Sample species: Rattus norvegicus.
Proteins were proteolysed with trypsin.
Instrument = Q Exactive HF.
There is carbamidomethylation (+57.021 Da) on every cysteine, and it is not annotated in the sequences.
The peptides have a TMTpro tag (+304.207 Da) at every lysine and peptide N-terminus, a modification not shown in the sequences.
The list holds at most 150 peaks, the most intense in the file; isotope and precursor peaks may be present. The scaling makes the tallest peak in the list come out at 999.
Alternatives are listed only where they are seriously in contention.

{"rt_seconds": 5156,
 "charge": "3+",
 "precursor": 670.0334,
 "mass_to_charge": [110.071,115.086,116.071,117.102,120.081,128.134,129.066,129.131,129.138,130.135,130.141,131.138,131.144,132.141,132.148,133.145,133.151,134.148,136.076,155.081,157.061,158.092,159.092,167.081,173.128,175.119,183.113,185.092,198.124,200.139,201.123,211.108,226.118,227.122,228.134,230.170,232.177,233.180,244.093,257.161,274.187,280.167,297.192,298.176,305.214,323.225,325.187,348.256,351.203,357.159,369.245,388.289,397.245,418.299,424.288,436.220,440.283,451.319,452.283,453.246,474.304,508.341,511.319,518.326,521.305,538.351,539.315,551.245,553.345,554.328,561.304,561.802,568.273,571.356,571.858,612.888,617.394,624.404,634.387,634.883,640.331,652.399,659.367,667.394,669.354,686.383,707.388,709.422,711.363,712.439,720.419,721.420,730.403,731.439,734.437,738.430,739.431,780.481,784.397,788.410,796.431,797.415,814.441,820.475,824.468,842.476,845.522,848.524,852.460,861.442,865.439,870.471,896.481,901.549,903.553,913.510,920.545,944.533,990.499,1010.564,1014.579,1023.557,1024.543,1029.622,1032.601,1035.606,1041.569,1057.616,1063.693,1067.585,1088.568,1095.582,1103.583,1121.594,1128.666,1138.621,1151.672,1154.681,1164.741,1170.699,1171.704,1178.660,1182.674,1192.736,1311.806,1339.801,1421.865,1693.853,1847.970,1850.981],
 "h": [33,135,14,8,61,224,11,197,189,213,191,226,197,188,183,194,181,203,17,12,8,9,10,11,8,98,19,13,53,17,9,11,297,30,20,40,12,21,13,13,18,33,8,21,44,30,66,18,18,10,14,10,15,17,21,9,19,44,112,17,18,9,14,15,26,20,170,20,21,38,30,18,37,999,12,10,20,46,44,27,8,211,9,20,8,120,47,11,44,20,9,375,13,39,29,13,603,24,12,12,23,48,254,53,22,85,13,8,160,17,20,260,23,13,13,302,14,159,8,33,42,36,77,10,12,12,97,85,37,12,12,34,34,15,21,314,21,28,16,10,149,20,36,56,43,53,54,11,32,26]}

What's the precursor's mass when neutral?
It comes to 2007.078 Da, via (m/z − 1.00728) × 3.

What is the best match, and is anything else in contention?
FSLSMPQVQDPSLVR [0.99]

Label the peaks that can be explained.
175.119: y(1); 274.187: y(2); 474.304: y(4); 571.356: y(5); 686.383: y(6); 814.441: y(7); 913.510: y(8); 1041.569: y(9); 1138.621: y(10); 452.283: b(1); 539.315: b(2); 652.399: b(3); 739.431: b(4); 870.471: b(5); 1095.582: b(7); 158.092: y(1)-NH3; 257.161: y(2)-NH3; 553.345: y(5)-H2O; 554.328: y(5)-NH3; 796.431: y(7)-H2O; 797.415: y(7)-NH3; 896.481: y(8)-NH3; 1023.557: y(9)-H2O; 1024.543: y(9)-NH3; 1121.594: y(10)-NH3; 561.304: y(10)-NH3^2+; 521.305: b(2)-H2O; 634.387: b(3)-H2O; 721.420: b(4)-H2O; 852.460: b(5)-H2O; 424.288: a(1); 511.319: a(2); 624.404: a(3); 842.476: a(5); 1067.585: a(7); 167.081: PS-H2O internal; 173.128: SL-CO internal; 183.113: SL-H2O internal; 185.092: PS internal; 198.124: PQ-CO internal; 200.139: QV-CO internal; 201.123: SL internal; 226.118: PQ internal; 228.134: QV internal; 244.093: QD internal; 280.167: PSL-H2O internal; 298.176: PSL internal; 325.187: PQV internal; 357.159: MPQ internal; 397.245: PSLV internal; 453.246: PQVQ internal; 568.273: PQVQD internal; 120.081: imm(F); 305.214: cleaved tag; 128.134: tag reporter; 129.131: tag reporter; 129.138: tag reporter; 130.135: tag reporter; 130.141: tag reporter; 131.138: tag reporter; 131.144: tag reporter; 132.141: tag reporter; 132.148: tag reporter; 133.145: tag reporter; 133.151: tag reporter; 134.148: tag reporter; 227.122: PQ internal isotope; 561.802: y(10)-NH3^2+ isotope

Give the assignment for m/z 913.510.
The ion at m/z 913.510 is y(8), corresponding to the last 8 residues (VQDPSLVR), charge 1+.

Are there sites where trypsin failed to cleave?
There are none.